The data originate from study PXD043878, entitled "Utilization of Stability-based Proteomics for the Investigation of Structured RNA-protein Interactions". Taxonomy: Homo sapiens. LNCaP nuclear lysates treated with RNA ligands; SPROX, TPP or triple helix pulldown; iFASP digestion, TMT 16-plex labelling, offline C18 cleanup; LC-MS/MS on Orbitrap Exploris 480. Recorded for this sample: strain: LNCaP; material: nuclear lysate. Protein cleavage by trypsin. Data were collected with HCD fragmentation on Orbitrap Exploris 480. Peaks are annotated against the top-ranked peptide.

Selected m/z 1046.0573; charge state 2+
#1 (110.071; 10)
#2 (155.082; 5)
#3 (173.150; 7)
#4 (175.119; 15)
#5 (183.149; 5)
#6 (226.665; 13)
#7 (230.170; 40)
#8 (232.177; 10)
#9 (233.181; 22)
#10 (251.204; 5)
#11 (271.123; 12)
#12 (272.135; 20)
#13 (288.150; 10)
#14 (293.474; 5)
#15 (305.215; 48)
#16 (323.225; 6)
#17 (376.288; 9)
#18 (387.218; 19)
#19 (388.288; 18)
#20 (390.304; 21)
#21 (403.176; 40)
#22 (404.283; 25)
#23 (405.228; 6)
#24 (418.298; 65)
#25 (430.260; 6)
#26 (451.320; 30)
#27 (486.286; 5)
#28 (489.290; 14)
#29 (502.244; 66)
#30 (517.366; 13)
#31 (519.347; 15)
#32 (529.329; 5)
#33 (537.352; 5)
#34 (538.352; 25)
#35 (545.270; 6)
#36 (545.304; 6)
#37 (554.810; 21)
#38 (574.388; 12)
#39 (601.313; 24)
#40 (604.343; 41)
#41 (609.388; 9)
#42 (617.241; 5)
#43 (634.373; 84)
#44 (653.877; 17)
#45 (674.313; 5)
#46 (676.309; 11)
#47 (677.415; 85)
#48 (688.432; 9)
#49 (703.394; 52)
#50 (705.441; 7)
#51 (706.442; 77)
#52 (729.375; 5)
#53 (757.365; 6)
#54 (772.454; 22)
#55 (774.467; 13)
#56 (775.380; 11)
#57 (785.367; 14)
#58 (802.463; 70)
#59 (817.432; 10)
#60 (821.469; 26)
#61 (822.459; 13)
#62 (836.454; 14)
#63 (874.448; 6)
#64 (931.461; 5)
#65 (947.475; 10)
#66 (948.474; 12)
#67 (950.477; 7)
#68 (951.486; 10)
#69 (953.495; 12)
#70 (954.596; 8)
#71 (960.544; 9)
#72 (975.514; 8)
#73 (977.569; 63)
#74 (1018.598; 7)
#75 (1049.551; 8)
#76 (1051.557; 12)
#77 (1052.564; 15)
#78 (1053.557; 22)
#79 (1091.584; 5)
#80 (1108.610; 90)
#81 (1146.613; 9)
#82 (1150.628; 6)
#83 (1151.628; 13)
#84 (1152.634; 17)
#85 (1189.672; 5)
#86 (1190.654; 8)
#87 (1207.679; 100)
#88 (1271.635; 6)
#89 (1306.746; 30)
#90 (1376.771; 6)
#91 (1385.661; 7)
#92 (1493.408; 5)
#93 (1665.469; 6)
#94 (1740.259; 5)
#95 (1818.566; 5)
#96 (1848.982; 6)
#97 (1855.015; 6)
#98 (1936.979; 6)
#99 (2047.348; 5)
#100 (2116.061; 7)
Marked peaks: y1 (451.320) | y2 (538.352) | y3 (609.388) | y4 (706.442) | y5 (821.469) | y6 (977.569) | y6++ (489.290) | y7 (1108.610) | y7++ (554.810) | y8 (1207.679) | y8++ (604.343) | y9 (1306.746) | y9++ (653.877) | y10++ (729.375) | b1 (418.298) | b2 (519.347) | b3 (634.373) | b4 (785.367) | b9 (1385.661) | y4-H2O (688.432) | y6-NH3 (960.544) | y7-NH3 (1091.584) | y8-H2O (1189.672) | y8-NH3 (1190.654) | a1 (390.304) | internal-RD (272.135) | internal-MR (288.150) | internal-VMR (387.218) | internal-MRD (403.176) | internal-VVMR (486.286) | internal-VMRD (502.244) | whole tag (305.215)
Call: (tmtpro)-LTDC(triox)VVMRDPASK(tmtpro)
Chance of being right: 0.90
Modifications: a TMTpro tag on the N-terminus, trioxidation on C4 and a TMTpro tag on K13 | Theoretical neutral mass: 2090.0997 Da | Precursor mass error: +0.2 ppm | Explained intensity: 54% | Bonds covered: 12 of 12 | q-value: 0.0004 | Protein match: Heterogeneous nuclear ribonucleoproteins A2/B1 (HNRNPA2B1, P22626) | Location: 47-59 | Measured neutral mass: 2090.100 Da | Order taken from the database: none